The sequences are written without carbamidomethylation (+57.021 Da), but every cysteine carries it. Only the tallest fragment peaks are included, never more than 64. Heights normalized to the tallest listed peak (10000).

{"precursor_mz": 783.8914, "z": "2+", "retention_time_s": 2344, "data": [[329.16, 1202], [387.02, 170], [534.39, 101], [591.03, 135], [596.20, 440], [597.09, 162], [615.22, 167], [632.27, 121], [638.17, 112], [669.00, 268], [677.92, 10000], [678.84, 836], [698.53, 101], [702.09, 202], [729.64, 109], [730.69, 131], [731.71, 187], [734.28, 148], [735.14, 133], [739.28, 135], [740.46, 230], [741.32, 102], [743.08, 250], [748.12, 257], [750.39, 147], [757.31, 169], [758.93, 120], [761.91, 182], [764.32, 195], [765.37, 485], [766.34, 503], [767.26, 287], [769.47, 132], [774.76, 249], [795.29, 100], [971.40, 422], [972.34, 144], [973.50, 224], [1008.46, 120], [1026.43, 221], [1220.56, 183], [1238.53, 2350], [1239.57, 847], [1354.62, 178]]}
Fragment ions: 329.16 is y3+ +PGR | 596.20 is y6+ +PAV | 740.46 is y8+ +GS | 677.92 is y14++ | 971.40 is b10+ | 1238.53 is b13+ +PAV | 669.00 is y14-H2O++ | 774.76 is precursor-H2O++ | 597.09 is y6+ M+1 | 741.32 is y8+ M+1 | 972.34 is b10+ M+1
Peptide call: LVPGESEDGSPAVPGR
Confidence in the match: 90%
Mods: none
Monoisotopic mass: 1565.7686 Da
Mass error: -0.2 ppm
Matched intensity: 68%
Bonds covered: 4 of 15
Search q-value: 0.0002

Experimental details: enzyme=trypsin. For these spectra the fragmentation method was CID. Fragments were measured at unit resolution, so match them within 0.5 m/z.